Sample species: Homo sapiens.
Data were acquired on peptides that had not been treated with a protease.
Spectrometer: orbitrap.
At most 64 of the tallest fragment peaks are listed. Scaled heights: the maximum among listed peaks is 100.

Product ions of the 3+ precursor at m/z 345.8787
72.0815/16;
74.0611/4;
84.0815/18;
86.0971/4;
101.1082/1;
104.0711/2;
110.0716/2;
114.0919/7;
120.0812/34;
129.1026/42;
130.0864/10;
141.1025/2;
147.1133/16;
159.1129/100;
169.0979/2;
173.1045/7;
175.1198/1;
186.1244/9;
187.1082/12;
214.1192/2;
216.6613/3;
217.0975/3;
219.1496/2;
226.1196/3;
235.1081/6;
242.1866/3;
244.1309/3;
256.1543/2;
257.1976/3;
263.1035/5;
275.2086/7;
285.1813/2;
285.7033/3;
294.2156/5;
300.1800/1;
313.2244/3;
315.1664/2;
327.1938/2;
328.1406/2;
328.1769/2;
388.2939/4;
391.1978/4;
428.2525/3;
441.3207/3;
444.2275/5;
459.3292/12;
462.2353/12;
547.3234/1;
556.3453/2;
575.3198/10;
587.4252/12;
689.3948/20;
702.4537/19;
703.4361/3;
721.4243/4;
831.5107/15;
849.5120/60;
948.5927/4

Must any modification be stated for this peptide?
No, none to report.

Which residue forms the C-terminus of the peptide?
Lysine, written K.

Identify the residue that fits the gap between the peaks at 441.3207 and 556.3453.
The interval measures 115.0246 and matches aspartate (D), residue mass 115.0269.

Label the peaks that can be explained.
y1 +K (147.1133) | y1²⁺ (74.0611) | y3²⁺ +LG (159.1129) | b3 +LAK (313.2244) | b4 +K (441.3207) | b5 +D (556.3453) | y1-H2O (129.1026) | y1-NH3 (130.0864) | y2-H2O (186.1244) | y2-NH3 (187.1082) | imm. K-NH3 (84.0815) | imm. L/I (86.0971) | imm. K (101.1082)

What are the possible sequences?
LAKKDYLGK
Certainty: 95%

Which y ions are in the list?
y1 and y3.

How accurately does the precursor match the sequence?
Computed m/z 345.8781, giving +1.8 ppm error.

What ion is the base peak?
At m/z 159.1129: y3²⁺, corresponding to the last 3 residues (LGK), charge 2+.